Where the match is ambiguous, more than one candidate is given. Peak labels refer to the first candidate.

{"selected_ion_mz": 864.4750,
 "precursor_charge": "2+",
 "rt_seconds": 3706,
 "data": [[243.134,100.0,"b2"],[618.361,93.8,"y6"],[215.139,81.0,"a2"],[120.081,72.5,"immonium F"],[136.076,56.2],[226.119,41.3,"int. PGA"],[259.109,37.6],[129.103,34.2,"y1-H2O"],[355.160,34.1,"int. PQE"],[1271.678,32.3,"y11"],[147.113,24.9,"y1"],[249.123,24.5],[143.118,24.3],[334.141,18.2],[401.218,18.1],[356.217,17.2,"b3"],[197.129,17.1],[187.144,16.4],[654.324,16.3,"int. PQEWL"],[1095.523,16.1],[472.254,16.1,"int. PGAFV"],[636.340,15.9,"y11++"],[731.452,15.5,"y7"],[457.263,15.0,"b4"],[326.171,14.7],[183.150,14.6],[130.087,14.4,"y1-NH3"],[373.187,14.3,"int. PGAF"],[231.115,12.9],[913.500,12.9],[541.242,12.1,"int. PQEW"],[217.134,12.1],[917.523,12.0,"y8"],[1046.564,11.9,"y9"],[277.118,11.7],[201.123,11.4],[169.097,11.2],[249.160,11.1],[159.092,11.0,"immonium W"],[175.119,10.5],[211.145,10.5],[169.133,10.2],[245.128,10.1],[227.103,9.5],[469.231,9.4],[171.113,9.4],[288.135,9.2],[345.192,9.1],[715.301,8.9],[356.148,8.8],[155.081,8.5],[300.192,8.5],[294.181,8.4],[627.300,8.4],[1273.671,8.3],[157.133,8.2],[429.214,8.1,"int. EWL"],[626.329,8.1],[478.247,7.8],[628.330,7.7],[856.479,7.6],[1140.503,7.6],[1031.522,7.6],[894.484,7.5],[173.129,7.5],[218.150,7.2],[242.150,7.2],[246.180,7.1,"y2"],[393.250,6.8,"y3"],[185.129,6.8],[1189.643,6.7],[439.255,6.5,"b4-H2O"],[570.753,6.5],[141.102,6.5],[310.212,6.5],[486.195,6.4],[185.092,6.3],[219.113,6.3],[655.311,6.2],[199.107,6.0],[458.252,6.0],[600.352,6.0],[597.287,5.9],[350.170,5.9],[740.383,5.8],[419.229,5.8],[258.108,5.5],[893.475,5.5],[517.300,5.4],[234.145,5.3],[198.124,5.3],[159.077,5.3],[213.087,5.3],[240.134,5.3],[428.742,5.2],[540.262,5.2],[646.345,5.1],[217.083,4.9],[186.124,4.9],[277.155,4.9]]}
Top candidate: LELTPQEWLPGAFVK
Estimated probability: 0.99
Molecular formula: C83H126N18O22
Theoretical neutral mass: 1726.9294 Da
Mass error: +3.5 ppm
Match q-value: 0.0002
Measured neutral mass: 1726.935 Da

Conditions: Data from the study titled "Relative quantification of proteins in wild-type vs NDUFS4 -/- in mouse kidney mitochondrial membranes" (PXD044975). Organism(s): Mus musculus. Sample conditions: material: kidney mitochondrial membranes; genotype: wild type; health: healthy; time: age 4-5 weeks. The proteins underwent trypsin digestion. Instrument used: Q Exactive HF. Fragmentation used: HCD.